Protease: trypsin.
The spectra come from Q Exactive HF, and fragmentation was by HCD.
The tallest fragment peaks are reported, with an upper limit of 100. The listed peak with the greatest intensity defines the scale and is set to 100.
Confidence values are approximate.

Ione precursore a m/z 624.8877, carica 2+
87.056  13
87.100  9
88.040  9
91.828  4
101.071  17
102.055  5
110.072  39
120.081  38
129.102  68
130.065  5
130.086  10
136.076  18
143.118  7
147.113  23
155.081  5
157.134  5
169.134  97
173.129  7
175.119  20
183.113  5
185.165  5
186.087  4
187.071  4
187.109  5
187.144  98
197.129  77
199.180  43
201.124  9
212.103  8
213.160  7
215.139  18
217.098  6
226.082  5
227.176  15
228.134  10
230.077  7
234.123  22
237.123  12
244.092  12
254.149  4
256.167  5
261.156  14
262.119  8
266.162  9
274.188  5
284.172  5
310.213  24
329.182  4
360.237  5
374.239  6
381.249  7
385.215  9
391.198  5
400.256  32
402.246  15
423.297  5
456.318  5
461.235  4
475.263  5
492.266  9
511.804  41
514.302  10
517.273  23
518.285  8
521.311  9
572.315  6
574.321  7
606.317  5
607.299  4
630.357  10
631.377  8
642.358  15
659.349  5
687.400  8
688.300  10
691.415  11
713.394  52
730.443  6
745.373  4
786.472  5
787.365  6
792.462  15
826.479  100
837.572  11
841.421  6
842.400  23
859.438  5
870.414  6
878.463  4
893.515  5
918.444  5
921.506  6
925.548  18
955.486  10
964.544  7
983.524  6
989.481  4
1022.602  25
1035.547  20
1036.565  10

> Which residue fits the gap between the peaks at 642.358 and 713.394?
Gap 71.036: alanine (A), residue mass 71.037.

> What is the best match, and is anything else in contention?
LLPVLAQNPGVK (very strong)

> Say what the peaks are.
y8 = 826.479, y1-H2O = 129.102, y7 = 713.394, a2 = 199.180, y10 2+ = 511.804, y4 = 400.256, y10 = 1022.602, internal-LPV = 310.213, y1 = 147.113, y9 = 925.548, imm Q = 101.071, b2 = 227.176, y6 = 642.358, imm N = 87.056, y1-NH3 = 130.086, y5 = 514.302, internal-PVLA = 381.249, b4 = 423.297, internal-PGV = 254.149
Probable second peptide in the scan: TINETGLFINK [z=2] - b2 = 215.139, y2 = 261.156, b3 = 329.182, y3 = 374.239, y4 = 521.311, y6 = 691.415, y7 = 792.462, y8 = 921.506, y9 = 1035.547